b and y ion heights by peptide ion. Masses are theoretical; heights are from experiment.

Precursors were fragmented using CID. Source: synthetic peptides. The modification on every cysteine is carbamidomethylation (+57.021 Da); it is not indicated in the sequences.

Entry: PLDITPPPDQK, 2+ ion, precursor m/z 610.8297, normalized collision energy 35
Mz 681.357 Int 100 y_6
Mz 540.303 Int 50 b_5
Mz 782.404 Int 42 y_7
Mz 946.488 Int 32 b_9
Mz 326.171 Int 25 b_3
Mz 1010.515 Int 22 y_9
Mz 439.255 Int 19 b_4
Mz 895.488 Int 13 y_8
Mz 584.304 Int 12 y_5
Mz 275.171 Int 10 y_2
Mz 211.144 Int 4 b_2
Mz 487.251 Int 3 y_4
Mz 562.303 Int 3 y_10^2+
Mz 637.356 Int 3 b_6
Mz 448.248 Int 2 y_8^2+
Mz 1074.547 Int 2 b_10
Mz 1123.599 Int 2 y_10
Mz 390.198 Int 1 y_3
Mz 734.408 Int 1 b_7

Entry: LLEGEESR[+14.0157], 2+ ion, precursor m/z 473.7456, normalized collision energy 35
Mz 720.316 Int 100 y_6
Mz 227.175 Int 34 b_2
Mz 591.273 Int 33 y_5
Mz 356.218 Int 11 b_3
Mz 276.167 Int 7 y_2
Mz 405.209 Int 6 y_3
Mz 417.204 Int 6 y_7^2+
Mz 360.662 Int 5 y_6^2+
Mz 534.252 Int 4 y_4
Mz 833.400 Int 4 y_7
Mz 542.282 Int 3 b_5
Mz 671.325 Int 3 b_6
Mz 413.239 Int 2 b_4
Mz 189.135 Int 1 y_1

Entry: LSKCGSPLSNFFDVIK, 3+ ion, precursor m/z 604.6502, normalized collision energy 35
Mz 590.324 Int 100 y_10^2+
Mz 621.361 Int 86 y_5
Mz 969.504 Int 82 y_8
Mz 768.429 Int 65 y_6
Mz 882.472 Int 51 y_7
Mz 633.302 Int 41 b_6
Mz 806.414 Int 40 y_14^2+
Mz 422.223 Int 36 b_8^2+
Mz 596.295 Int 28 b_11^2+
Mz 843.439 Int 22 b_8
Mz 849.930 Int 22 y_15^2+
Mz 474.292 Int 21 y_4
Mz 485.256 Int 20 y_8^2+
Mz 465.739 Int 19 b_9^2+
Mz 833.419 Int 18 b_15^2+
Mz 633.840 Int 16 y_11^2+
Mz 776.877 Int 16 b_14^2+
Mz 727.343 Int 15 b_13^2+
Mz 541.798 Int 13 y_9^2+
Mz 730.355 Int 12 b_7
Mz 742.366 Int 12 y_13^2+
Mz 930.471 Int 12 b_9
Mz 522.761 Int 11 b_10^2+
Mz 359.265 Int 10 y_3
Mz 546.270 Int 10 b_5
Mz 489.249 Int 9 b_4
Mz 201.123 Int 7 b_2
Mz 441.740 Int 7 y_7^2+
Mz 669.829 Int 7 b_12^2+
Mz 260.197 Int 6 y_2
Mz 384.718 Int 6 y_6^2+
Mz 365.681 Int 5 b_7^2+
Mz 662.351 Int 5 y_12^2+
Mz 1082.588 Int 5 y_9
Mz 311.184 Int 3 y_5^2+
Mz 1044.514 Int 3 b_10
Mz 1179.641 Int 3 y_10
Mz 329.218 Int 2 b_3
Mz 245.128 Int 1 b_4^2+

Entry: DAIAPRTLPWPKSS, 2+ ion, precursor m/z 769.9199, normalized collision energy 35
Mz 1121.610 Int 100 b_10
Mz 717.399 Int 34 b_13^2+
Mz 418.230 Int 31 y_4
Mz 838.478 Int 30 b_8
Mz 712.406 Int 25 y_13^2+
Mz 701.362 Int 14 y_6
Mz 1168.647 Int 13 y_10
Mz 620.346 Int 9 y_11^2+
Mz 584.827 Int 8 y_10^2+
Mz 609.835 Int 7 b_11^2+
Mz 1239.684 Int 6 y_11
Mz 935.531 Int 5 b_9
Mz 300.155 Int 4 b_3
Mz 676.888 Int 4 y_12^2+
Mz 725.394 Int 4 b_7
Mz 604.309 Int 2 y_5
Mz 624.346 Int 2 b_6
Mz 673.883 Int 2 b_12^2+
Mz 371.193 Int 1 b_4
Mz 814.446 Int 1 y_7
Mz 1346.758 Int 1 b_12

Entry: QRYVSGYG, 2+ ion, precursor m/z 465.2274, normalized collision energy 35
Mz 427.711 Int 100 b_7^2+
Mz 547.299 Int 38 b_4
Mz 691.352 Int 34 b_6
Mz 383.156 Int 24 y_4
Mz 239.103 Int 22 y_2
Mz 634.331 Int 22 b_5
Mz 448.230 Int 12 b_3
Mz 296.124 Int 10 y_3
Mz 645.288 Int 8 y_6
Mz 285.167 Int 6 b_2
Mz 346.180 Int 2 b_6^2+

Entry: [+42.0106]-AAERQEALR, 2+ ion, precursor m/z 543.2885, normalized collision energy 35
Mz 386.725 Int 100 y_6^2+
Mz 727.337 Int 81 b_6
Mz 359.240 Int 72 y_3
Mz 911.458 Int 69 b_8
Mz 798.374 Int 51 b_7
Mz 616.341 Int 37 y_5
Mz 175.119 Int 27 y_1
Mz 470.236 Int 24 b_4
Mz 488.283 Int 23 y_4
Mz 598.294 Int 20 b_5
Mz 288.203 Int 9 y_2
Mz 185.092 Int 7 b_2
Mz 451.246 Int 5 y_7^2+
Mz 486.765 Int 5 y_8^2+
Mz 364.172 Int 3 b_6^2+
Mz 314.135 Int 2 b_3
Mz 299.651 Int 1 b_5^2+
Mz 399.691 Int 1 b_7^2+
Mz 772.442 Int 1 y_6